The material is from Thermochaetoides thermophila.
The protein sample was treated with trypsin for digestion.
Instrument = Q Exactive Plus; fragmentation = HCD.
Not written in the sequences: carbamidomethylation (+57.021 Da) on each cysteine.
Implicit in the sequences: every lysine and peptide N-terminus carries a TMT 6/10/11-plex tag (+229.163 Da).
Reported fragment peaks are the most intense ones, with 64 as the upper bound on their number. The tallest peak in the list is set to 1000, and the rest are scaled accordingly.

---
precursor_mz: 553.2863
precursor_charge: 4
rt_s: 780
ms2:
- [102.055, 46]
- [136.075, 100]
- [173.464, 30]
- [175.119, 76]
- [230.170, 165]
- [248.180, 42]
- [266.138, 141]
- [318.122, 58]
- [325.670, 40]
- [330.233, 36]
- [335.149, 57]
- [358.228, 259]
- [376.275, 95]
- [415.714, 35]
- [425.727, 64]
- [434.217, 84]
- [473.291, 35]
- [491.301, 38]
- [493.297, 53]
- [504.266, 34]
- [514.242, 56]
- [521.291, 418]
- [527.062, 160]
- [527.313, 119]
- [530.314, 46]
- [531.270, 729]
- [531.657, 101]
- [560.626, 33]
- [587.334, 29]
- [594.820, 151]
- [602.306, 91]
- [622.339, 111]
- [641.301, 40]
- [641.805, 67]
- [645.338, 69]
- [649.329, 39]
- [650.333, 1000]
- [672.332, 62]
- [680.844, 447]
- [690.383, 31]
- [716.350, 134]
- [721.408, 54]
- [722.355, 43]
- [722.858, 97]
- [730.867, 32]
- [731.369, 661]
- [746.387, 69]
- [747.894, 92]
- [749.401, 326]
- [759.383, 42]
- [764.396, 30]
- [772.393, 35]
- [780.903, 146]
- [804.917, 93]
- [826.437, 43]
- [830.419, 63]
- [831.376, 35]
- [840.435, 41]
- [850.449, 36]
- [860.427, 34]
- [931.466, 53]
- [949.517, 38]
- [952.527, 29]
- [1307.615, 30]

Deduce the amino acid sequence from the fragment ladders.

Charge 4+ and m/z 553.2863 put the neutral mass of the precursor at 2209.116 Da.

y series, C-terminal residue first, counted from water plus a proton (19.018):
y1 175.119: +156.101 = R
y2 335.149: +160.030 = C(+57.02)
y3 434.217: +99.068 = V
y4 531.270: +97.053 = P
y5 602.306: +71.036 = A
y6 716.350: +114.044 = N
y7 831.376: +115.026 = D
Last y -> MH+ (whole peptide): 1378.75 = residues not identified by this step

In the b series, reading runs from the N-terminus and begins at a proton (1.007):
b1 358.228: +357.221 = Q with the terminal +229.16
b2 521.291: +163.063 = Y
b3 650.333: +129.042 = E
b4 749.401: +99.068 = V
b5 850.449: +101.048 = T

Across the two ladders, b 850.449 to the complement of y 831.376: 529.31 = residues not identified by this step

Together the steps give QYEVT{529.31}DNAPVCR, with each open stretch written as its mass.

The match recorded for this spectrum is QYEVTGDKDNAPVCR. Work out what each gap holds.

The gap of 529.31 is GDK(+229.16), calculated 529.306.
The peptide's calculated mass is 2209.120 Da.

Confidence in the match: firm, 99%
Fragment ions: y1 (175.119), y2 (335.149), y3 (434.217), y4 (531.270), y4(2+) (266.138), y5 (602.306), y6 (716.350), y7 (831.376), y8(2+) (594.820), y10(2+) (680.844), y11(2+) (731.369), y12(2+) (780.903), b1 (358.228), b2 (521.291), b3 (650.333), b4 (749.401), b5 (850.449), b8(2+) (690.383), b9(2+) (747.894), b10(2+) (804.917), b11(2+) (840.435), y2-17 (318.122), y4-17 (514.242), y10-17(2+) (672.332), y11-17(2+) (722.858), y12-17(2+) (772.393), b2-17 (504.266), a1 (330.233), a2 (493.297), a3 (622.339), a4 (721.408), int DK (473.291), int GDK (530.314), int KDN (587.334), int GDKD (645.338), imm. E (102.055), imm. Y (136.075), cleaved tag (230.170)